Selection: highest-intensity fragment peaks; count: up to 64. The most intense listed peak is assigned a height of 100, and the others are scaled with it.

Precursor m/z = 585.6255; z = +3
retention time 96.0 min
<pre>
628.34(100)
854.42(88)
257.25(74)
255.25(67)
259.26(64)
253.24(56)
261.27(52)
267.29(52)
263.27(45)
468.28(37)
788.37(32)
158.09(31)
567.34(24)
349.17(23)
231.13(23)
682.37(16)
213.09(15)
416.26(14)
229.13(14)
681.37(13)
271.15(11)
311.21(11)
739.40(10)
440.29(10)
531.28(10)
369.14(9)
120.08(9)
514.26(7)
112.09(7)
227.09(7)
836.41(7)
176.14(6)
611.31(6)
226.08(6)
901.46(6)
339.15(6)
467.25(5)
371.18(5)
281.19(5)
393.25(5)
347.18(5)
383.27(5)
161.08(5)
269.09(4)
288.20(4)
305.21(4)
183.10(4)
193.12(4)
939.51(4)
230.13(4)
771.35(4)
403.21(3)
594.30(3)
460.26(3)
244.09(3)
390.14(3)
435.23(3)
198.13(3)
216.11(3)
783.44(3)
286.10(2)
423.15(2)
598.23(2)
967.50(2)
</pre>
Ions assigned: y2 +IR 288.20 | y3 +Q 416.26 | y4 +D 531.28 | y5 +P 628.34 | y6 +C[+57.0215] 788.37 | y7 +L 901.46 | b1 +[+304.2071]-Y 468.28 | b2 +V 567.34 | b3 +D 682.37 | b4 +G 739.40 | b5 +D 854.42 | b6 +L 967.50 | y1-NH3 158.09 | y4-NH3 514.26 | y5-NH3 611.31 | y6-NH3 771.35 | b5-H2O 836.41 | a1 440.29 | a6 939.51 | internal LC[+57.0215]P 371.18 | tag ion 305.21
Top hit: [+304.2071]-YVDGDLC[+57.0215]PDQIR (prob. 0.99)
PTMs: a TMTpro tag on the N-terminus and carbamidomethylation on C7
Formula: C69[13C]7H120N18[15N]2O25S
Matched intensity: 39%
Backbone bonds with an ion: 10 of 11
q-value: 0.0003

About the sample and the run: The sample originates from Cricetulus griseus. Experimental condition: run type: fraction series; strain: CHO-K1 GS; material: cells; extract: tryptic peptides, high pH reversed-phase fraction; fraction: fraction 1. The proteins had been digested by trypsin. Mass spectrometer: timsTOF Pro.